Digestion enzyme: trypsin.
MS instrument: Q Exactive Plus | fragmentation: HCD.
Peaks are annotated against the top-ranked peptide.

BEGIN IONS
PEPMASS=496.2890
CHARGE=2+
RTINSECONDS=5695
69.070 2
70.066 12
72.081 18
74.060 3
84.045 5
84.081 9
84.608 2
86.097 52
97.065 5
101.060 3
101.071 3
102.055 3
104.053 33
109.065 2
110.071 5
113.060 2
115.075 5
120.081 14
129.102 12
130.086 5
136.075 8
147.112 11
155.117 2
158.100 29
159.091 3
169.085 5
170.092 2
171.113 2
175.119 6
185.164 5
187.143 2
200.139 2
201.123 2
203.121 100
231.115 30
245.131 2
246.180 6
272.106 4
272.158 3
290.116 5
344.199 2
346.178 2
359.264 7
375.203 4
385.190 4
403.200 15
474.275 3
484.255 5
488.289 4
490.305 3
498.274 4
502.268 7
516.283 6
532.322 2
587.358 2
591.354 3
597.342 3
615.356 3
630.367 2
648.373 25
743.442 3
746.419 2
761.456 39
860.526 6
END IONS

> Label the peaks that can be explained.
V immonium (72.081), T immonium (74.060), K-NH3 immonium (84.081), L/I immonium (86.097), M immonium (104.053), y1-H2O (129.102), y1-NH3 (130.086), y1 (147.112), internal-IG (171.113), a2 (203.121), b2 (231.115), internal-ML (245.131), y2 (246.180), internal-GTM-H2O (272.106), internal-IGT (272.158), internal-GTM (290.116), b3 (344.199), internal-TML (346.178), y3 (359.264), internal-IGTM (403.200), a5 (474.275), b5-H2O (484.255), y4 (490.305), b5 (502.268), y5 (591.354), y6-H2O (630.367), y6 (648.373), y7-H2O (743.442), y7 (761.456), y8 (860.526)

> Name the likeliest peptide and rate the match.
MVIGTMLVK, 0.99